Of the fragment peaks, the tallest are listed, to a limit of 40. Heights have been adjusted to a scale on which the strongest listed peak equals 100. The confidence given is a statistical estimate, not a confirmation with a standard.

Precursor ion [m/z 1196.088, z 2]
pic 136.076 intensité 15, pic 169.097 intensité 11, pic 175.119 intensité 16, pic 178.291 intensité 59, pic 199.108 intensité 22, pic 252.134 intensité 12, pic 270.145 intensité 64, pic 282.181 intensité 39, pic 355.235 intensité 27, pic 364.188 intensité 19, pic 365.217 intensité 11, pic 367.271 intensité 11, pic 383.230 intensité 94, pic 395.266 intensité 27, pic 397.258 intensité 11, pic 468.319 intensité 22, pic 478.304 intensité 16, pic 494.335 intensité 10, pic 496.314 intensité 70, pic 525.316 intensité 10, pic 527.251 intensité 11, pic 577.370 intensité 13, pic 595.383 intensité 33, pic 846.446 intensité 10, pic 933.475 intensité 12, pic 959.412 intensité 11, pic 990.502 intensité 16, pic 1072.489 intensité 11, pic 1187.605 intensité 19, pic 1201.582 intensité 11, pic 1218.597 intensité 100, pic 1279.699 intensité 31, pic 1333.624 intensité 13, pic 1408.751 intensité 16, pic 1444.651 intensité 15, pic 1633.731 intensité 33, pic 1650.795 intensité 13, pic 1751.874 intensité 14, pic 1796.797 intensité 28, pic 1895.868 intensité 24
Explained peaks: [(397.258, "y3 +HLK"), (525.316, "y4 +Q"), (846.446, "y7 +SSF"), (933.475, "y8 +S"), (990.502, "y9 +G"), (1218.597, "y11 +PM"), (1333.624, "y12 +D"), (1633.731, "y15 +GDQ"), (1796.797, "y16 +Y"), (1895.868, "y17 +V"), (199.108, "b2 +TP"), (270.145, "b3 +A"), (383.230, "b4 +L"), (496.314, "b5 +I"), (595.383, "b6 +V"), (1444.651, "y13-NH3"), (252.134, "b3-H2O"), (365.217, "b4-H2O"), (478.304, "b5-H2O"), (577.370, "b6-H2O"), (355.235, "a4"), (468.319, "a5"), (169.097, "int PA"), (282.181, "int PAL"), (395.266, "int PALI"), (494.335, "int PALIV"), (136.076, "immonium Y")]
Call: TPALIVYGDQDPMGSSSFQHLK, 99%
Mods: none | Molecular formula: C106H163N27O34S | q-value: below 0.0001 | Taxon: Mus musculus | Order not shown by the fragments: T1-P2, G8-Q10, P12-M13, S16-F18, H20-K22

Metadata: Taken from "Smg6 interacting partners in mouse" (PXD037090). The sample material stems from Mus musculus. Proteins were subjected to digestion with trypsin. Recorded with HCD fragmentation (instrument: LTQ Orbitrap Elite).